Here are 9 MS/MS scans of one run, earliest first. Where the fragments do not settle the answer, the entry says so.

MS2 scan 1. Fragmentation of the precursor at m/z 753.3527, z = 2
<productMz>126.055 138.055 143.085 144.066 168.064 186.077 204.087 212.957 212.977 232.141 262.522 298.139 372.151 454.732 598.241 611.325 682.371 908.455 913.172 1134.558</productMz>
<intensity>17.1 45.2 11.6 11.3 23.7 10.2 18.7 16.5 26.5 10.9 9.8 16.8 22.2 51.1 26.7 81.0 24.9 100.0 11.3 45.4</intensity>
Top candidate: AGAGDPEPEAPPGQGR [high, 90%]
Peak annotations: y2+ (232.141), int. PEA (298.139), b5+ (372.151), y9++ (454.732), b7+ (598.241), y6+ (611.325), y7+ (682.371), y9+ (908.455), y11+ (1134.558)

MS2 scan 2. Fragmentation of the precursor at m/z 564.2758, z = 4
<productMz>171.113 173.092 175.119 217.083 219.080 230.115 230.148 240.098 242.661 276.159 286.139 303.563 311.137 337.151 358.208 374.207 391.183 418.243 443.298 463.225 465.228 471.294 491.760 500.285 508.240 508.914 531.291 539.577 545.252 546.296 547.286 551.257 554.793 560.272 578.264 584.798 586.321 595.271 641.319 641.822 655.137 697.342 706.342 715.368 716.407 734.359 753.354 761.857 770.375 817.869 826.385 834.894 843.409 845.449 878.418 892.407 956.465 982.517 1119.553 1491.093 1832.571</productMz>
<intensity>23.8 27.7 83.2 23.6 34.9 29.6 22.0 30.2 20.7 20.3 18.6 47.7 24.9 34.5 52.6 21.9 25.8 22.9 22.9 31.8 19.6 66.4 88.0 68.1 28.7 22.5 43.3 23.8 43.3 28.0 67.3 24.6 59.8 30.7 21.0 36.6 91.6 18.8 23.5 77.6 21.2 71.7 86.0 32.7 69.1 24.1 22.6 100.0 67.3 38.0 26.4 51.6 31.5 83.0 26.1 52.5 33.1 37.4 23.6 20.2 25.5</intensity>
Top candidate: KTAGIDEQENWHEGKENIR [very high, 99%]
Peak annotations: int. GI (171.113), int. TA (173.092), y1+ (175.119), int. TAG (230.115), b2+ (230.148), int. GID (286.139), b4+ (358.208), a5+ (443.298), b5+ (471.294), y8++ (491.760), y4+ (531.291), y9++ (584.798), b6+ (586.321), y14+++ (595.271), y10++ (641.822), y11++ (706.342), b7+ (715.368), y6+ (716.407), y12-NH3++ (761.857), y12++ (770.375), y13++ (834.894), y7+ (845.449), y14++ (892.407), y8+ (982.517)

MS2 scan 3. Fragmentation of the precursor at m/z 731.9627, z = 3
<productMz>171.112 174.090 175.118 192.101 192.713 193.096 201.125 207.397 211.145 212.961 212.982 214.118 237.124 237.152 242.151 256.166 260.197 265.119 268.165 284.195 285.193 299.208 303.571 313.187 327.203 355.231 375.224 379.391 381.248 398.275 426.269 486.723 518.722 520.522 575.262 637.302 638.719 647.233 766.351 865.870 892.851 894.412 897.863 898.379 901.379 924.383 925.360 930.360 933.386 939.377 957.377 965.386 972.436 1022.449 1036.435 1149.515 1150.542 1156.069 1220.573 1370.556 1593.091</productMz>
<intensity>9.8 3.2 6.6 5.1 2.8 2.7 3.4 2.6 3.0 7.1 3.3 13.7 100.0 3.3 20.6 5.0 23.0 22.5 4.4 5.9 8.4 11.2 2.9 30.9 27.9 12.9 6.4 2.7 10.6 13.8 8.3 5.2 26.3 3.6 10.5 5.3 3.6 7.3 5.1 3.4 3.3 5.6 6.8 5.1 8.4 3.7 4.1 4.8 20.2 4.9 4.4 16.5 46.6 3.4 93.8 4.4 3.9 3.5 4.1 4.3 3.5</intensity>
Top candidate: TYAGM(+15.99)M(+15.99)HSSC(+71.04)QQEMMDIK [high, 90%]
Peak annotations: a2+ (237.124), y2+ (260.197), b2+ (265.119), y3+ (375.224), y5+ (637.302), y6+ (766.351), y14-NH3++ (892.851), y7+ (894.412), y16-CH4SO++ (933.386), y16++ (965.386), y8+ (1022.449), y11+ (1370.556)

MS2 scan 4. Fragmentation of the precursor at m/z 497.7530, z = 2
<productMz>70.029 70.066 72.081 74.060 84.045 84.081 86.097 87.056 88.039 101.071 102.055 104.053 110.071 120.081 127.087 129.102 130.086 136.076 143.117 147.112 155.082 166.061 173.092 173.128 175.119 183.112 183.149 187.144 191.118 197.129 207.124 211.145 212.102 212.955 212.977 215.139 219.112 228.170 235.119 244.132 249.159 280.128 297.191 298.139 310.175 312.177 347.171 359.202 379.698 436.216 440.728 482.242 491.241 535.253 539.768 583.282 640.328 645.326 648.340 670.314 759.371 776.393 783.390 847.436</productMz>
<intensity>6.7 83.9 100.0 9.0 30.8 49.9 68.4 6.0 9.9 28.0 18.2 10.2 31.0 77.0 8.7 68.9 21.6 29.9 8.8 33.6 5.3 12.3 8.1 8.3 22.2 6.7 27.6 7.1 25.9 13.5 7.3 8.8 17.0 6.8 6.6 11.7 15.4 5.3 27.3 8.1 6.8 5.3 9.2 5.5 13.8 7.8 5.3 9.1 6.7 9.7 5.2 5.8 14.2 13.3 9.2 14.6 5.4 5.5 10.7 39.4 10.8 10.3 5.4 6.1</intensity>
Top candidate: FAQIMQEK [very high, 99%]
Peak annotations: imm(E-H2O) (84.045), imm(K-NH3) (84.081), imm(L/I) (86.097), imm(Q) (101.071), imm(E) (102.055), imm(M) (104.053), imm(F) (120.081), y1-H2O+ (129.102), y1-NH3+ (130.086), y1+ (147.112), a2+ (191.118), b2+ (219.112), b3+ (347.171), y6-H2O++ (379.698), y4+ (535.253), y5+ (648.340), y6-NH3+ (759.371), y6+ (776.393), y7+ (847.436)

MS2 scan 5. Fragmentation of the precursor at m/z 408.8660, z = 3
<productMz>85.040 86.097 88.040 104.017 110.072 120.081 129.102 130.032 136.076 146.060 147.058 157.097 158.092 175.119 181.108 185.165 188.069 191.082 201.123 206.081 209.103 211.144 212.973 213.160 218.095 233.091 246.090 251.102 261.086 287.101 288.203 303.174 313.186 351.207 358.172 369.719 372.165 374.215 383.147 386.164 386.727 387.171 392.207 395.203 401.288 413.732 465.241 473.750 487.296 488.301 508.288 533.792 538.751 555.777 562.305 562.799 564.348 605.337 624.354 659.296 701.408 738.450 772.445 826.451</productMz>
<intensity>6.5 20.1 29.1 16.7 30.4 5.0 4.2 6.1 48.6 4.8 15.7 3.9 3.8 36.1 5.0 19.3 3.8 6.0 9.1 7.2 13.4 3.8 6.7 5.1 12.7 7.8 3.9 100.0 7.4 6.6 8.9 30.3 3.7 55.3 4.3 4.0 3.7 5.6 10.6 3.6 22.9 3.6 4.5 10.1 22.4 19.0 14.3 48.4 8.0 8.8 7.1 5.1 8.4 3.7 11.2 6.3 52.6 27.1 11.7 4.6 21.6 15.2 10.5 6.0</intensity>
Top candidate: DYC(+71.04)AHYLIR [very high, 99%]
Peak annotations: imm(L/I) (86.097), a1+ (88.040), imm(H) (110.072), imm(Y) (136.076), y1-NH3+ (158.092), y1+ (175.119), int. AH-CO (181.108), int. AH (209.103), int. C(+71.04)A-CO (218.095), int. C(+71.04)A (246.090), a2+ (251.102), b2-H2O+ (261.086), y2+ (288.203), y5++ (351.207), int. AHY (372.165), int. C(+71.04)AH (383.147), y6++ (386.727), y3+ (401.288), y7-NH3++ (465.241), y7++ (473.750), y4+ (564.348), y5+ (701.408), y6+ (772.445)
Apparently also in the isolation window: VGDNVLHLAQR, charge 3, m/z 407.90; its peaks: b2+ (157.097), y3+ (374.215), b4+ (386.164), y4+ (487.296), y5+ (624.354)

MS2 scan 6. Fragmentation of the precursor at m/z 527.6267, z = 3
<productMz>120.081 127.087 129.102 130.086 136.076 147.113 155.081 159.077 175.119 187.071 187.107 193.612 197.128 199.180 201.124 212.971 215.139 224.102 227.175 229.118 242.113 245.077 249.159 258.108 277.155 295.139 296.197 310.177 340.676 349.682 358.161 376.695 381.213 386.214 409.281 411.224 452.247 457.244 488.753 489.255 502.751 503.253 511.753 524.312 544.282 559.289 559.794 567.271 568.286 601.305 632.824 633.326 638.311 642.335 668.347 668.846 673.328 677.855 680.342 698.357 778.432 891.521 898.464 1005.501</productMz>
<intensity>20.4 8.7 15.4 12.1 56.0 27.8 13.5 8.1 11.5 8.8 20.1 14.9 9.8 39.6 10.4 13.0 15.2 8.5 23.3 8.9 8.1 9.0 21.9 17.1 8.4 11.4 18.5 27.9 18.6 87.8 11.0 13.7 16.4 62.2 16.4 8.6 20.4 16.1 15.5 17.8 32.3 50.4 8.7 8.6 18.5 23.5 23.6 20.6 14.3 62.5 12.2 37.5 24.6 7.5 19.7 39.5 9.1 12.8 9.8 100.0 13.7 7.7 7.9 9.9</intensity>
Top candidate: LILDEVSLPGSAPGGR [very high, 99%]
Peak annotations: y1+ (175.119), y4++ (193.612), a2+ (199.180), int. PGS-H2O (224.102), b2+ (227.175), int. PGS (242.113), y8-H2O++ (340.676), y8++ (349.682), int. LDE (358.161), y4+ (386.214), y6+ (544.282), y7+ (601.305), y14-H2O++ (668.846), y14++ (677.855), y8-H2O+ (680.342), y8+ (698.357)

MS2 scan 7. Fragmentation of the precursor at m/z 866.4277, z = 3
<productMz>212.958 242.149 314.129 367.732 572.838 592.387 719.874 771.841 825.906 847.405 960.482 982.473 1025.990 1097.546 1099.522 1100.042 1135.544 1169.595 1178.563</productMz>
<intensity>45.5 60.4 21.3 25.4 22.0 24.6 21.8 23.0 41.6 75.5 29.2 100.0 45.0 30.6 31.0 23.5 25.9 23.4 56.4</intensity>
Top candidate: LQSAFSPESPDLDLHLGPDFQGAR [high, 90%]
Peak annotations: b2+ (242.149), y13++ (719.874), y15++ (825.906), y8+ (847.405), y9+ (960.482), y18++ (982.473), y19++ (1025.990), y10+ (1097.546), y20++ (1099.522), y22++ (1178.563)

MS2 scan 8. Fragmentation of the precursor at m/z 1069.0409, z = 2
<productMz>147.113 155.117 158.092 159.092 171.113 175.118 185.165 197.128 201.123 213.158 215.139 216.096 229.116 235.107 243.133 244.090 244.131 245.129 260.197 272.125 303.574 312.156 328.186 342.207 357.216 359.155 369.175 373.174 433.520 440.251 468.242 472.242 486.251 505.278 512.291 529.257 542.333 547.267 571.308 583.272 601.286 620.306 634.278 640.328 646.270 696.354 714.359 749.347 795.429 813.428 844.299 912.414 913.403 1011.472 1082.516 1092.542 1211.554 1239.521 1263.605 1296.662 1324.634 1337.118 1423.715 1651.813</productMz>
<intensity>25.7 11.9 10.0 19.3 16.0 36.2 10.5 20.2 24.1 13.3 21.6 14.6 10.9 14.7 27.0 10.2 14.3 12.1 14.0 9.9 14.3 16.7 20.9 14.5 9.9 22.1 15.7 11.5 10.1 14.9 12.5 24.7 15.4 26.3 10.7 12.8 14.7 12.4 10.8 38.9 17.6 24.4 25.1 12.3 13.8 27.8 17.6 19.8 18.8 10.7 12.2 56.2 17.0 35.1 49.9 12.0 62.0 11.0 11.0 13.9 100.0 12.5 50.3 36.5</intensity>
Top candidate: ELSGVDLVIEAVYEDMNLK [very high, 99%]
Peak annotations: y1+ (147.113), int. AV (171.113), int. LV-CO (185.165), int. LS (201.123), int. LV (213.158), a2+ (215.139), int. DL (229.116), b2+ (243.133), y2+ (260.197), int. GVD (272.125), b3-H2O+ (312.156), int. VDL (328.186), y3-NH3+ (357.216), int. SGVD (359.155), b4-H2O+ (369.175), b5-H2O+ (468.242), b5+ (486.251), y4+ (505.278), b6-H2O+ (583.272), b6+ (601.286), y5+ (620.306), b7-H2O+ (696.354), b7+ (714.359), y6+ (749.347), b8-H2O+ (795.429), b8+ (813.428), y7+ (912.414), y8+ (1011.472), y9+ (1082.516), y10+ (1211.554), y11+ (1324.634), y12+ (1423.715), y14+ (1651.813)

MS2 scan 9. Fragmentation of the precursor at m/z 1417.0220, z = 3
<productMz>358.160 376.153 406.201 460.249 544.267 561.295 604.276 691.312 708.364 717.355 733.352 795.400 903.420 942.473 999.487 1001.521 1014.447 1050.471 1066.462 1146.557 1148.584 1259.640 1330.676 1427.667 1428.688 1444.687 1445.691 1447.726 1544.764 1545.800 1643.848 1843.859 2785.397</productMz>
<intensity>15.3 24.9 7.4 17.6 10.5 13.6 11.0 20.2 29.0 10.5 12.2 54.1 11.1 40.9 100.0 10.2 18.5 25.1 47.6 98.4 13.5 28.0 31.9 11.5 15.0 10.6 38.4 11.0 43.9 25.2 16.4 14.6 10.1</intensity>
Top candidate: MDIPFLGEM(+15.99)PPEPM(+15.99)LIDELYELVVDAIFGFSFTGEVR [low, 50%]; or M(+15.99)DIPFLGEM(+15.99)PPEPMLIDELYELVVDAIFGFSFTGEVR [very low, 30%]; or M(+15.99)DIPFLGEMPPEPM(+15.99)LIDELYELVVDAIFGFSFTGEVR [very low, 5%]
The site of the modification is ambiguous.
Peak annotations for the first candidate: int. IDE (358.160), y4+ (460.249), y5-NH3+ (544.267), y5+ (561.295), b5+ (604.276), int. PFLGEM(+15.99) (691.312), y6+ (708.364), b6+ (717.355), y7+ (795.400), b8+ (903.420), y8+ (942.473), y9+ (999.487), b9+ (1050.471), y10+ (1146.557), y11+ (1259.640), y12+ (1330.676), y13-NH3+ (1428.688), y13+ (1445.691), y14+ (1544.764), y15+ (1643.848), b16+ (1843.859)

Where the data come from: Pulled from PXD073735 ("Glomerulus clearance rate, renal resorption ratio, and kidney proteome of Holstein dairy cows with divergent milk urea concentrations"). Material from Bos taurus was analysed. Sample conditions: strain: German Holstein; material: kidney cortex and medulla; medium: total mixed ration, 15% crude protein. The digest was prepared with trypsin. Instrument for these spectra: Q Exactive HF.